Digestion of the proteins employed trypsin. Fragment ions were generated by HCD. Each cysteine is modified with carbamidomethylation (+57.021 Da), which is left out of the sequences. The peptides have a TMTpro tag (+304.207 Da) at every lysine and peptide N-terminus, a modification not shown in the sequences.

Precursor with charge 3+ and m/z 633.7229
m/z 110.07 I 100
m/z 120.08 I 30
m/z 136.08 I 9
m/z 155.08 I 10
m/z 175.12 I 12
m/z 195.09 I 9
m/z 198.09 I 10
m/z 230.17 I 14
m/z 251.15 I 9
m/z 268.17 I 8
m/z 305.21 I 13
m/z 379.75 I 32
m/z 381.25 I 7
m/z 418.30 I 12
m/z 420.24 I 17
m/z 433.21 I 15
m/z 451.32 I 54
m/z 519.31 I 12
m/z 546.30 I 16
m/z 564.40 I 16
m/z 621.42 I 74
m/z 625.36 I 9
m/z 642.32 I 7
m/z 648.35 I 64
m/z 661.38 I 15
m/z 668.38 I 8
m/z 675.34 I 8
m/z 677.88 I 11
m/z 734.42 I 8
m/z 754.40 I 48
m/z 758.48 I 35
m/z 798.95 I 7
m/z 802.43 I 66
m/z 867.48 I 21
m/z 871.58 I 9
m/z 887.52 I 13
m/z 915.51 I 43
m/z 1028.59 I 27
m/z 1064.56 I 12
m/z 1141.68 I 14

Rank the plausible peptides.
DVEPGILLHGLK
Posterior probability: 0.99

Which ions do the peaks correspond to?
| m/z | ion |
|---|---|
| 110.07 | immonium H |
| 155.08 | internal-PG |
| 195.09 | internal-HG |
| 251.15 | internal-LH |
| 268.17 | internal-PGI |
| 305.21 | cleaved tag |
| 379.75 | y4++ |
| 381.25 | internal-PGIL |
| 420.24 | b1+ |
| 451.32 | y1+ |
| 519.31 | b2+ |
| 564.40 | y2+ |
| 621.42 | y3+ |
| 648.35 | b3+ |
| 668.38 | b10++ |
| 758.48 | y4+ |
| 802.43 | b5+ |
| 887.52 | a6+ |
| 915.51 | b6+ |
| 1028.59 | b7+ |
| 1141.68 | b8+ |

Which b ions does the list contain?
b1, b2, b3, b5, b6, b7, b8 and b10.

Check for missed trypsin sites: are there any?
No, none.